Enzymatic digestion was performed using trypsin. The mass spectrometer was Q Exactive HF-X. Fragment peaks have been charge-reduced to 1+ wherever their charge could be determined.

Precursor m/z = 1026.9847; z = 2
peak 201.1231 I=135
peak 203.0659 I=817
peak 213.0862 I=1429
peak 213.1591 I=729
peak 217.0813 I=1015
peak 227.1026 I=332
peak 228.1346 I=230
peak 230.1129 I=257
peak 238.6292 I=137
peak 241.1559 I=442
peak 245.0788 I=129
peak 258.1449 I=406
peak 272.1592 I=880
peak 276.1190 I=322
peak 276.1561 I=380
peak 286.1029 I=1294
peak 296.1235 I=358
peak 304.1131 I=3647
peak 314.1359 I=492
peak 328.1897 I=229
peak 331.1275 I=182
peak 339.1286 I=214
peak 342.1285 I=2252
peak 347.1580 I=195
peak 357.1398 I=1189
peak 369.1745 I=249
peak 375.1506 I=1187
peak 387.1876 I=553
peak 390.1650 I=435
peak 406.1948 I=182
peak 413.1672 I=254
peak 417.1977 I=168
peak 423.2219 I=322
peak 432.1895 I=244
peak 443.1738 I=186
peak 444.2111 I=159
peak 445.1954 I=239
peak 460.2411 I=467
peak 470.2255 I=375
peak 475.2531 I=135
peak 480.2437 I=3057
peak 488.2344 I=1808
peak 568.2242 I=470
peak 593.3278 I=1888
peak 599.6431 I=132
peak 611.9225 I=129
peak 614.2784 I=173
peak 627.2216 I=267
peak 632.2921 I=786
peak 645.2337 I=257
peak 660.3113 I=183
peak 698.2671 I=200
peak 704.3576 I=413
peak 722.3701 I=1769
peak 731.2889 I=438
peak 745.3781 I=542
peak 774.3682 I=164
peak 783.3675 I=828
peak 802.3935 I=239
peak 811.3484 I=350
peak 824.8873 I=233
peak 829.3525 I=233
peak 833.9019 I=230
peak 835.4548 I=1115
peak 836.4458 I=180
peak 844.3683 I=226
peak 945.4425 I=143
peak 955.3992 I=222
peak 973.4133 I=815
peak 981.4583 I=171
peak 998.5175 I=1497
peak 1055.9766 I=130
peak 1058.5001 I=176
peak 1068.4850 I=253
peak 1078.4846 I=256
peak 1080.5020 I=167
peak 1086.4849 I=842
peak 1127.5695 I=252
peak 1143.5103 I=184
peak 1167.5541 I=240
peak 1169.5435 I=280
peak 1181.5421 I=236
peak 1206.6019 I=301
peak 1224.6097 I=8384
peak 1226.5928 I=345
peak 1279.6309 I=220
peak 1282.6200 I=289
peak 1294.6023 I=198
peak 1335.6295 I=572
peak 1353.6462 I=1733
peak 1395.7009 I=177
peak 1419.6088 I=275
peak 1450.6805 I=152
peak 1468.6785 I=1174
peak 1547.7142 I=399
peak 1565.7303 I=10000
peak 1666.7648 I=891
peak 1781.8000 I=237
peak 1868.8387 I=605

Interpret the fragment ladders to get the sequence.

The precursor ion at m/z 1026.9847 carries charge 2+, so its neutral mass is 2051.955 Da.

Here is the y series, read from the C-terminus and starting from water plus a proton (19.018):
y2 276.1561: +257.1383 = a gap consistent with E + K, or R + T
y3 423.2219: +147.0658 = F
y4 480.2437: +57.0218 = G
y5 593.3278: +113.0841 = L/I
y6 722.3701: +129.0423 = E
y7 835.4548: +113.0847 = L/I
y8 998.5175: +163.0627 = Y
y9 1127.5695: +129.0520 = E
y10 1224.6097: +97.0402 = P
y11 1353.6462: +129.0365 = E
y12 1468.6785: +115.0323 = D
y13 1565.7303: +97.0518 = P
y14 1666.7648: +101.0345 = T
y15 1781.8000: +115.0352 = D
y16 1868.8387: +87.0387 = S
Step from the final y ion to the whole peptide (MH+): 184.12 = a gap consistent with A + L/I

b ladder as read from the N-terminus, with a proton (1.007) as the base:
b ion 272.1592: +271.1519 = a gap, left open
b ion 387.1876: +115.0284 = D
b ion 488.2344: +101.0468 = T
b ion 829.3525: +341.1181 = a gap, left open

Sequence with mass gaps: [184.12 Da]SDTPDEPEYLELGF[257.1383 Da]. L stands for leucine or isoleucine, which have the same mass.

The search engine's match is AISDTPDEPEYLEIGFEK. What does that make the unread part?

The gap of 184.12 is AI, calculated 184.121.
The gap of 257.1383 is EK, calculated 257.138.
Total: 2051.958 Da calculated, 2051.955 Da from the precursor.

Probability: 99%
Annotated peaks:
201.1231 → IS internal
203.0659 → SD internal
213.0862 → PD internal
217.0813 → DT internal
227.1026 → EP internal
258.1449 → y(2)-H2O
272.1592 → b(3)
276.1561 → y(2)
286.1029 → SDT-H2O internal
296.1235 → DTP-H2O internal
304.1131 → SDT internal
314.1359 → DTP internal
342.1285 → PDE internal
369.1745 → b(4)-H2O
387.1876 → b(4)
390.1650 → PEY internal
406.1948 → y(3)-NH3
417.1977 → ISDT internal
423.2219 → y(3)
443.1738 → TPDE internal
460.2411 → a(5)
470.2255 → b(5)-H2O
480.2437 → y(4)
488.2344 → b(5)
568.2242 → PDEPE internal
593.3278 → y(5)
632.2921 → PEYLE internal
704.3576 → y(6)-H2O
722.3701 → y(6)
731.2889 → PDEPEY internal
745.3781 → PEYLEI internal
774.3682 → y(13)-H2O++
783.3675 → y(13)++
811.3484 → b(8)-H2O
824.8873 → y(14)-H2O++
829.3525 → b(8)
833.9019 → y(14)++
835.4548 → y(7)
998.5175 → y(8)
1127.5695 → y(9)
1206.6019 → y(10)-H2O
1224.6097 → y(10)
1335.6295 → y(11)-H2O
1353.6462 → y(11)
1450.6805 → y(12)-H2O
1468.6785 → y(12)
1547.7142 → y(13)-H2O
1565.7303 → y(13)
1666.7648 → y(14)
1781.8000 → y(15)
1868.8387 → y(16)